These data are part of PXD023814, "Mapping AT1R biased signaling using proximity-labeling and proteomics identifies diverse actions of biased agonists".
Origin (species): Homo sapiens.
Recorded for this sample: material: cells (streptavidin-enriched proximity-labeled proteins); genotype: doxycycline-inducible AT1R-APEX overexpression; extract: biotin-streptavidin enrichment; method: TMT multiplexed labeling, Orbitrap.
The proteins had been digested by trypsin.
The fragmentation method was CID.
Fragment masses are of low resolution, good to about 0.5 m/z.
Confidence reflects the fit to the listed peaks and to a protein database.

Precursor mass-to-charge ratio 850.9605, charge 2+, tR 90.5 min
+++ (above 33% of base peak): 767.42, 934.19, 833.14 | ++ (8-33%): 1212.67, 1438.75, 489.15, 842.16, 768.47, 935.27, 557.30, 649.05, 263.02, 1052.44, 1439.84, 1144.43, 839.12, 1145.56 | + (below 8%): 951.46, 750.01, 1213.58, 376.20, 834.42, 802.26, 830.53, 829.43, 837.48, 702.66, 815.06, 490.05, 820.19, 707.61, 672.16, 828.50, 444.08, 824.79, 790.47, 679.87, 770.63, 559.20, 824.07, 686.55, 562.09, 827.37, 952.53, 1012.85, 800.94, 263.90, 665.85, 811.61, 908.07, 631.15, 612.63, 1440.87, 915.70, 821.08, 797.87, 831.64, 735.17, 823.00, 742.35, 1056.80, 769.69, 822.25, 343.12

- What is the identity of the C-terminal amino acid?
  F, phenylalanine.

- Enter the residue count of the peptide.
  Length: 13 residues.

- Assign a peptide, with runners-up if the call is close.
  1. [TMT6plex]-LTLPIPSTC[Carbamidomethyl]PEPF, 99%

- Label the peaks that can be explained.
  263.02 is y2 +PF; 489.15 is y4 +PE; 649.05 is y5 +C[Carbamidomethyl]; 934.19 is y8 +PST; 1144.43 is y10 +PI; 343.12 is b1 +[TMT6plex]-L; 444.08 is b2 +T; 557.30 is b3 +L; 767.42 is b5 +PI; 951.46 is b7 +PS; 1052.44 is b8 +T; 1212.67 is b9 +C[Carbamidomethyl]; 1438.75 is b11 +PE; 631.15 is y5-18; 842.16 is prec-18^2+; 490.05 is y4 isotope; 768.47 is b5 isotope; 935.27 is y8 isotope; 952.53 is b7 isotope; 1145.56 is y10 isotope; 1213.58 is b9 isotope; 1439.84 is b11 isotope

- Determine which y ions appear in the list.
  y2, y4, y5, y8 and y10.